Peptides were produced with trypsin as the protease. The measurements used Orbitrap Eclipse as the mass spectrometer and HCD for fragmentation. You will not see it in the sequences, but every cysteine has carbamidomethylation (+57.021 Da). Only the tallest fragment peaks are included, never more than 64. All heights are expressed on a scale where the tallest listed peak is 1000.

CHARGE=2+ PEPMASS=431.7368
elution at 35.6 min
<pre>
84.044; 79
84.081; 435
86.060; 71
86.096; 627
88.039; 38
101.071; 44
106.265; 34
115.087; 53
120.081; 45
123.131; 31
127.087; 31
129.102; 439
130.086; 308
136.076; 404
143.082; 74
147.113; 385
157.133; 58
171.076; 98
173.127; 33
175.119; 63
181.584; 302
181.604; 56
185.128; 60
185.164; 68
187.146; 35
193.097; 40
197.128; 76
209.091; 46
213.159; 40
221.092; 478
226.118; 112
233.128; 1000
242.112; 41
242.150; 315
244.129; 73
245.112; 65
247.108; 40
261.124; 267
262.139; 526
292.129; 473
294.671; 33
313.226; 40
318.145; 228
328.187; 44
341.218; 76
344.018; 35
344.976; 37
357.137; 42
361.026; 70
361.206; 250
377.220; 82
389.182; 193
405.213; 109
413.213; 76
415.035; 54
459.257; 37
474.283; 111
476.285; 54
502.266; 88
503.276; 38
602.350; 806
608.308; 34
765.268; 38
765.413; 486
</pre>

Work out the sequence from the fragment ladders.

The precursor at m/z 431.7368, charge 2+, has a neutral mass of 861.459 Da.

Here is the y series, read from the C-terminus and starting from water plus a proton (19.018):
y1 147.113: +128.095 = K
y2 262.139: +115.026 = D
y3 361.206: +99.067 = V
y ion 602.350: +241.144 = maybe L/I + Q; order not shown
y ion 765.413: +163.063 = Y
From the final y ion to the full peptide (MH+): 97.05 = P

From the N-terminus, the b series, with one proton (1.007) as its origin:
b2 261.124: +260.117 = maybe L/I + M(+15.99), or P + Y; order not shown
b3 318.145: +57.021 = G
b4 389.182: +71.037 = A
b5 502.266: +113.084 = L/I
Difference between MH+ less water and the last b ion: 342.19 = maybe R + W; order not shown

Match: PYGALVDK, calculated mass 861.460 Da. Telling L from I takes more than these masses.

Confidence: 99%
Interpreted peaks: 147.113 y1+; 262.139 y2+; 361.206 y3+; 602.350 y6+; 765.413 y7+; 261.124 b2+; 318.145 b3+; 389.182 b4+; 502.266 b5+; 129.102 y1-H2O+; 130.086 y1-NH3+; 244.129 y2-H2O+; 245.112 y2-NH3+; 233.128 a2+; 157.133 int AL-CO; 185.128 int AL; 185.164 int LV-CO; 193.097 int YG-CO; 213.159 int LV; 221.092 int YG; 242.150 int GAL; 292.129 int YGA; 328.187 int LVD; 341.218 int GALV; 405.213 int YGAL; 84.081 immonium K-NH3; 86.096 immonium L/I; 88.039 immonium D; 136.076 immonium Y